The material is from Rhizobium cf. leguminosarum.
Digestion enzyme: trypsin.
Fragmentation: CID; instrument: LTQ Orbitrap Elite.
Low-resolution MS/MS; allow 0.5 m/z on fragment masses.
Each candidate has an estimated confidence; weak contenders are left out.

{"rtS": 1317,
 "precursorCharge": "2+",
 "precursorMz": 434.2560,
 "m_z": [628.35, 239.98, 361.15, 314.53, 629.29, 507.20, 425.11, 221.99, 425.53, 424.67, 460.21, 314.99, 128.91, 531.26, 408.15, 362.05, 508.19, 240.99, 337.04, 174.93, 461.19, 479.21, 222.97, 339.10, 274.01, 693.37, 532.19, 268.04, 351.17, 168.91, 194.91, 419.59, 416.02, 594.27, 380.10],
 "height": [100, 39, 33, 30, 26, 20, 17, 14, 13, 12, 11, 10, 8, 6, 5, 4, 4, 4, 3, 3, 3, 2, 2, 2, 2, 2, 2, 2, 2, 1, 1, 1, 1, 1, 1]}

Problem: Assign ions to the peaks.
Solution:
174.93 y1
221.99 b2-H2O
239.98 b2
274.01 y2
314.53 y6(2+)
337.04 b3
361.15 y3
362.05 y3 isotope
408.15 b4
425.11 prec-H2O(2+)
460.21 y4
461.19 y4 isotope
479.21 a5
507.20 b5
508.19 b5 isotope
531.26 y5
532.19 y5 isotope
594.27 b6
628.35 y6
629.29 y6 isotope

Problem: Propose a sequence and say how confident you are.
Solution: [-17.0265]-QKPAVSVR
Reliability: 0.99
Also possible: n/a

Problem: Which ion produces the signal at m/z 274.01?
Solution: The m/z 274.01 peak is y2, meaning the last 2 residues (VR), charge 1+.

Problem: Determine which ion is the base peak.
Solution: The peak at m/z 628.35 is assigned to y6, which represents the last 6 residues (PAVSVR), charge 1+.